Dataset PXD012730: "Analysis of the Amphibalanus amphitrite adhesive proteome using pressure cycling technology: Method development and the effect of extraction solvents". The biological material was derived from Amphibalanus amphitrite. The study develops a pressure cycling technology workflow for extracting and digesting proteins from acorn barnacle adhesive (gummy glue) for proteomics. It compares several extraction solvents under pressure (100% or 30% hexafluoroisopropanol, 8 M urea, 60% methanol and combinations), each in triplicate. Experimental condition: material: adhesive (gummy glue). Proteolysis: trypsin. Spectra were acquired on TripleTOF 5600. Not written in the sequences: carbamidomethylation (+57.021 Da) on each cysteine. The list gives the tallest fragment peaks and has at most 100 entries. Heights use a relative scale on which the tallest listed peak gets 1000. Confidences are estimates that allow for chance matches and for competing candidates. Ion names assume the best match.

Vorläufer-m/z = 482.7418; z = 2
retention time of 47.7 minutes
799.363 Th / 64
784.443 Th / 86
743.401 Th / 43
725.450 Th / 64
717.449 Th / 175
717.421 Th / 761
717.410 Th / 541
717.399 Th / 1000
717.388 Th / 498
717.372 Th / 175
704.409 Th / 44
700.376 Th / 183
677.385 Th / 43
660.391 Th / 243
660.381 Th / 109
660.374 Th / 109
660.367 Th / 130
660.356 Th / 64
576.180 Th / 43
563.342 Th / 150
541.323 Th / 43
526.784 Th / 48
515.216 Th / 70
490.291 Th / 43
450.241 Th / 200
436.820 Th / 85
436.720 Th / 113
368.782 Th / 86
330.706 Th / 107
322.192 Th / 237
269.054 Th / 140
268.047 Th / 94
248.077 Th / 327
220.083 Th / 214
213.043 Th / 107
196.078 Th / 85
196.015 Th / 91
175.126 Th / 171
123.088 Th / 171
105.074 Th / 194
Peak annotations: 175.126 y1 | 220.083 a2 | 248.077 b2 | 322.192 y2 | 330.706 y5++ | 450.241 y3 | 515.216 b5 | 563.342 y4 | 660.381 y5 | 700.376 y6-NH3 | 717.399 y6
Best hit: SCGPIQFR
Match probability: 99%
Other contenders: none found
Modifications: only the fixed ones
Molecular formula: C41H65N13O12S
Monoisotopic mass: 963.4596 Da
Precursor error: +9.7 ppm
Bonds covered: 6 of 7
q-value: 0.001
Source protein: T-kininogen 2 (KNT2, A0A6A4WX69)
Residues: 199-206
Species: Amphibalanus amphitrite
Neutral mass: 963.469 Da
Order not shown by the fragments: S1-C2